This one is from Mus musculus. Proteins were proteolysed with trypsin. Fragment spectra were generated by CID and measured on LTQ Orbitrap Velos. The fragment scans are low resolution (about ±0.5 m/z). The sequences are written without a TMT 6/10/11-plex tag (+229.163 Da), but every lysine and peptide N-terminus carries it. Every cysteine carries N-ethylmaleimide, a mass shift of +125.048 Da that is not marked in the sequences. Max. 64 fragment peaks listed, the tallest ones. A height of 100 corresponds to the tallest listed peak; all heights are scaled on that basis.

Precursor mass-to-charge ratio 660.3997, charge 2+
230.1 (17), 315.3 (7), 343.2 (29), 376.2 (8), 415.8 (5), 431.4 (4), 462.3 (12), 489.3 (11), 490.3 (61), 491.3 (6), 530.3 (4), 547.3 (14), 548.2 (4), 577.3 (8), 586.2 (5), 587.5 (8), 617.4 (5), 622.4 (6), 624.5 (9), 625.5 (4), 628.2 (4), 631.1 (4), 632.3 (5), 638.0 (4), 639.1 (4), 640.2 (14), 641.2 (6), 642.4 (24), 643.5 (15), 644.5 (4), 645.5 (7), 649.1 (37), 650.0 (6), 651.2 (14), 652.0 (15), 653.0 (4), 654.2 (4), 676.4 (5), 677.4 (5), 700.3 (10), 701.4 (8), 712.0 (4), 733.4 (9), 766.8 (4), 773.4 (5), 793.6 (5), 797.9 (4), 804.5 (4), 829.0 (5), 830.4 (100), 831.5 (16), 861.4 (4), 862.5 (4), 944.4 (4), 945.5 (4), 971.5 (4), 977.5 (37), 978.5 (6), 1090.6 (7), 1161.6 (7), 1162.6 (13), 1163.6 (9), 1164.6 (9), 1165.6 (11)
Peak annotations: y1 376.2 | y3 547.3 | y4 733.4 | y5 830.4 | y5^2 415.8 | y6 977.5 | y6^2 489.3 | b1 343.2 | b4 773.4 | b6 944.4 | y3-NH3 530.3 | a1 315.3 | a2 462.3 | y2 or b2 490.3 | prec-H2O^2 651.2 | y3+i 548.2 | y5+i 831.5 | y6+i 978.5
Ranked matches: {"LFPWGNK": "99%"}
Monoisotopic mass: 1318.7803 Da | Error: +3.4 ppm | Bond coverage: 5 of 6 | Species: Mus musculus | Order not shown by the fragments: G5-N6